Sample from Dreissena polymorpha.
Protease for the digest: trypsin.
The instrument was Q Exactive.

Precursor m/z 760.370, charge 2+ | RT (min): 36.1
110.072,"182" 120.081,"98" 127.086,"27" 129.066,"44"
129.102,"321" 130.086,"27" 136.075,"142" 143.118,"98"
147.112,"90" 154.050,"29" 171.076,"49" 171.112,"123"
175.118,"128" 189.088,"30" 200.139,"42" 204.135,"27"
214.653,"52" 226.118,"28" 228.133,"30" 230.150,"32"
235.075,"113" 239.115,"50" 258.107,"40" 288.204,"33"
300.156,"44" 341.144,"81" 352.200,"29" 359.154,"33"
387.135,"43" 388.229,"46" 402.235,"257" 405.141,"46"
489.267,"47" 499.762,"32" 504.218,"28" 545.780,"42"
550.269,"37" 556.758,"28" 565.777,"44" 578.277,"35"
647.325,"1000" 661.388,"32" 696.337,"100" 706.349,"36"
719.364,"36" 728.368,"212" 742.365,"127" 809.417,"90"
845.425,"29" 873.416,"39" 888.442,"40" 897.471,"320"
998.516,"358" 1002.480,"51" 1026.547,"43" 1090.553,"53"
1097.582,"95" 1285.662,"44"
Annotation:
* 110.072 = immonium H
* 120.081 = immonium F
* 171.076 = b2-CH4SO
* 175.118 = y1
* 189.088 = int(ST)
* 235.075 = b2
* 239.115 = int(TH)
* 258.107 = b3-CH4SO
* 352.200 = int(THL)
* 359.154 = b4-CH4SO
* 405.141 = b4-H2O
* 499.762 = y9++
* 504.218 = b5-H2O
* 550.269 = y5
* 647.325 = y6
* 728.368 = parent-CH4SO++
* 809.417 = b8-CH4SO
* 873.416 = b8
* 897.471 = y8
* 998.516 = y9
* 1097.582 = y10
* 1285.662 = y12
Best match: SM(ox)STVTHLPGGNFR, probability 99%
Chemical formula: C64H102N20O21S; Calculated mass: 1518.7249 Da; Backbone bonds with an ion: 7 of 13; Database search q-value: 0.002; Protein match: Cation-transporting P-type ATPase N-terminal domain-containing protein (DPMN_121501, A0A9D4JTL6); Residues: 729-742; Taxon: Dreissena polymorpha; Precursor neutral mass: 1518.725 Da; Order not fixed by the main ion series: S1-M2, S3-T4, H7-L8, G10-F13